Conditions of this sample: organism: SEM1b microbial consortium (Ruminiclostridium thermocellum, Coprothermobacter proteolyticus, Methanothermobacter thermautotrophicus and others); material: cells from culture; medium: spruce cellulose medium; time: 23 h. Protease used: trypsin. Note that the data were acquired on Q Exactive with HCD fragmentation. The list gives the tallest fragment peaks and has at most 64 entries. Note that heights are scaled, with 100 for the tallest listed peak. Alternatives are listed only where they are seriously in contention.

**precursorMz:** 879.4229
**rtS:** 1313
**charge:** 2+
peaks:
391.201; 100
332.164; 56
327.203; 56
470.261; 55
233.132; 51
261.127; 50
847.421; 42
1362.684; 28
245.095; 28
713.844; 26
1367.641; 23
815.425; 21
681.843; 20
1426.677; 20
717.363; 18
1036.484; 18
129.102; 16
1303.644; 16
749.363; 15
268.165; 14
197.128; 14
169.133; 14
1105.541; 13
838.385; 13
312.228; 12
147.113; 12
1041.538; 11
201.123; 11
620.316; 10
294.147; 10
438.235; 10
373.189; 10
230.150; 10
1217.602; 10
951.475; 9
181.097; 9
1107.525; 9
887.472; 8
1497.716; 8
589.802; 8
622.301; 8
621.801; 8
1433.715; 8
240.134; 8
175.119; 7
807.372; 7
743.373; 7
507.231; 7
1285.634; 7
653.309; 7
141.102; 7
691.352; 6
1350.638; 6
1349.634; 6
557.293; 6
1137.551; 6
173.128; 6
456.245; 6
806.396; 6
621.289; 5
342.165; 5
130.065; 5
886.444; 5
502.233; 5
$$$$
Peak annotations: 147.113 [y1+ +K]; 294.147 [y2+ +M(ox)]; 391.201 [y3+ +P]; 621.289 [y5+ +TE]; 807.372 [y6+ +W]; 1105.541 [y9+ +GQI]; 621.801 [y10++ +H]; 1426.677 [y12+ +PS]; 713.844 [y12++]; 1497.716 [y13+ +A]; 749.363 [y13++]; 261.127 [b2+ +M(ox)I]; 332.164 [b3+ +A]; 653.309 [b6+ +PSH]; 838.385 [b8+ +GQ]; 951.475 [b9+ +I]; 1137.551 [b10+ +W]; 1367.641 [b12+ +TE]; 129.102 [y1-H2O+]; 230.150 [y2-CH4SO+]; 327.203 [y3-CH4SO+]; 373.189 [y3-H2O+]; 456.245 [y4-CH4SO+]; 502.233 [y4-H2O+]; 557.293 [y5-CH4SO+]; 743.373 [y6-CH4SO+]; 1041.538 [y9-CH4SO+]; 589.802 [y10-CH4SO++]; 1362.684 [y12-CH4SO+]; 681.843 [y12-CH4SO++]; 1433.715 [y13-CH4SO+]; 717.363 [y13-CH4SO++]; 197.128 [b2-CH4SO+]; 268.165 [b3-CH4SO+]; 887.472 [b9-CH4SO+]; 1303.644 [b12-CH4SO+]; 1349.634 [b12-H2O+]; 233.132 [a2+]; 847.421 [prec-CH4SO++]; 245.095 [int. PM(ox)]; 507.231 [int. PSHGQ]; 620.316 [int. PSHGQI]; 622.301 [y10++ iso1]; 1350.638 [b12-H2O+ iso1]
Rank 1: M(ox)IAPSHGQIWTEPM(ox)K
P(correct): 99%
Elemental formula: C77H120N20O23S2
Theoretical neutral mass: 1756.8277 Da
Error: +2.0 ppm
Explained intensity: 78%
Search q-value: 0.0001
Protein: Coenzyme F420H(2) oxidase (fpaA, O27404)
Protein's organism: Methanothermobacter thermautotrophicus